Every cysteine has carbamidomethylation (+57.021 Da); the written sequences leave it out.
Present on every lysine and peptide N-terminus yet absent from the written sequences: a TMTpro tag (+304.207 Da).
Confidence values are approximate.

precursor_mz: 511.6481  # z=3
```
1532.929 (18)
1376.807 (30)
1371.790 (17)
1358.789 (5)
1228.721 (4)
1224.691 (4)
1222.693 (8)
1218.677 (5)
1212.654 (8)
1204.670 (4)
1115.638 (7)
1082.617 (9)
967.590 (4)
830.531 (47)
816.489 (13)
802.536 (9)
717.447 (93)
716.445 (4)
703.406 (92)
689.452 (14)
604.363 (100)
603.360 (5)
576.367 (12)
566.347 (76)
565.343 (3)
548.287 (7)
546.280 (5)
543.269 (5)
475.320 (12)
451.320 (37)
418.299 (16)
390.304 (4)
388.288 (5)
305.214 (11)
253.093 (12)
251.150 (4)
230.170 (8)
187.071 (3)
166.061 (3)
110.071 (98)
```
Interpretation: LGELLHDK
Confidence: 0.99
Other possibilities: none close
Modified residues: only the fixed ones
Elemental formula: C57[13C]14H119N13[15N]4O19
Calculated mass: 1531.9219 Da
Precursor error: +0.4 ppm
Matched intensity: 84%
Neutral mass: 1531.922 Da
Order taken from the database: none
Interpreted peaks: 110.071: immonium H, 187.071: GE internal, 251.150: LH internal, 253.093: HD internal, 305.214: whole tag, 390.304: a1+, 418.299: b1+, 451.320: y1+, 475.320: b2+, 566.347: y2+, 576.367: a3+, 604.363: b3+, 689.452: a4+, 703.406: y3+, 717.447: b4+, 802.536: a5+, 816.489: y4+, 830.531: b5+, 967.590: b6+, 1082.617: b7+, 1115.638: y7+, 1532.929: precursor+

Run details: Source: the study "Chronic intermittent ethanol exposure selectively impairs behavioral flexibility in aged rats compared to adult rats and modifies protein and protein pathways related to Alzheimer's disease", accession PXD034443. The material is from Rattus norvegicus. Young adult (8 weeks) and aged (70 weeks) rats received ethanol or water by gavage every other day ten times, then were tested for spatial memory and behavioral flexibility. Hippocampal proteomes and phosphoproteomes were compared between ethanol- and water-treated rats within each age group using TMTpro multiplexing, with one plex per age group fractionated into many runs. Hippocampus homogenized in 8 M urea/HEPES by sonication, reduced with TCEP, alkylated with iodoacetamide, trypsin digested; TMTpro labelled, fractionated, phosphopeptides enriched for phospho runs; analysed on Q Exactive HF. Experimental condition: material: hippocampus; time: young adult (8 weeks old at start); tmt mix: ethanol gavage and water gavage rats; fraction: 7. Enzymatic digestion was performed using trypsin. Instrument = Q Exactive HF.